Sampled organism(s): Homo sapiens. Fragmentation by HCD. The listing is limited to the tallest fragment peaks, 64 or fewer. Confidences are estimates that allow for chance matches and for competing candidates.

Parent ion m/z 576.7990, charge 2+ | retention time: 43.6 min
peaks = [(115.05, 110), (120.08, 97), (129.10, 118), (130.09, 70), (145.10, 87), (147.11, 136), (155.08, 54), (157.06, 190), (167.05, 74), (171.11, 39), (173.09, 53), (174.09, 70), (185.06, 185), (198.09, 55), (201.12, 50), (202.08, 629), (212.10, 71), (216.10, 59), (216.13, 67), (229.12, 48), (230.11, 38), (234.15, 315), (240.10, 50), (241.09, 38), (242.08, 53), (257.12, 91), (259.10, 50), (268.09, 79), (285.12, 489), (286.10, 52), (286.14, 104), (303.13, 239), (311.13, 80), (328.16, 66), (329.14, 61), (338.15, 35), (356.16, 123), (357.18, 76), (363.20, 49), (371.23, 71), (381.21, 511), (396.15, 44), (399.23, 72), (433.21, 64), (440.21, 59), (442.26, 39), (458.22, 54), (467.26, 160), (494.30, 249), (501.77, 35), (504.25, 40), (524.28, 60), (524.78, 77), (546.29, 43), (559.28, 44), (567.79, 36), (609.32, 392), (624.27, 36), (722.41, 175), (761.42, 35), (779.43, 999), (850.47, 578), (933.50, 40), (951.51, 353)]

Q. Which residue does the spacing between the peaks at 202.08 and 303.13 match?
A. Here the gap is 101.05, a match for threonine (T) with its residue mass of 101.05.

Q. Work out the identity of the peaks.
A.
| m/z | ion |
|---|---|
| 147.11 | y1 |
| 234.15 | y2 |
| 381.21 | y3 |
| 494.30 | y4 |
| 609.32 | y5 |
| 722.41 | y6 |
| 779.43 | y7 |
| 850.47 | y8 |
| 951.51 | y9 |
| 202.08 | b2 |
| 303.13 | b3 |
| 129.10 | y1-H2O |
| 130.09 | y1-NH3 |
| 216.13 | y2-H2O |
| 363.20 | y3-H2O |
| 761.42 | y7-H2O |
| 933.50 | y9-H2O |
| 467.26 | y9-H2O++ |
| 524.28 | y10-H2O++ |
| 185.06 | b2-NH3 |
| 285.12 | b3-H2O |
| 356.16 | b4-H2O |
| 174.09 | a2 |
| 567.79 | parent-H2O++ |
| 145.10 | internal-TA-CO |
| 155.08 | internal-TA-H2O |
| 171.11 | internal-GI |
| 173.09 | internal-TA |
| 198.09 | internal-NT-H2O |
| 201.12 | internal-ID-CO |
| 212.10 | internal-TAG-H2O |
| 216.10 | internal-NT |
| 229.12 | internal-ID |
| 230.11 | internal-TAG |
| 399.23 | internal-GIDI |
| 120.08 | F immonium |
| 524.78 | y10-H2O++ isotope |

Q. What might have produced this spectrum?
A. {"SNTAGIDIFSK": "very strong"}

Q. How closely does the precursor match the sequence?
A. Computed m/z 576.7984, giving +1.0 ppm error.

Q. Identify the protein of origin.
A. Chloride intracellular channel protein 5 (CLIC5, Q9NZA1), residues 270 to 280.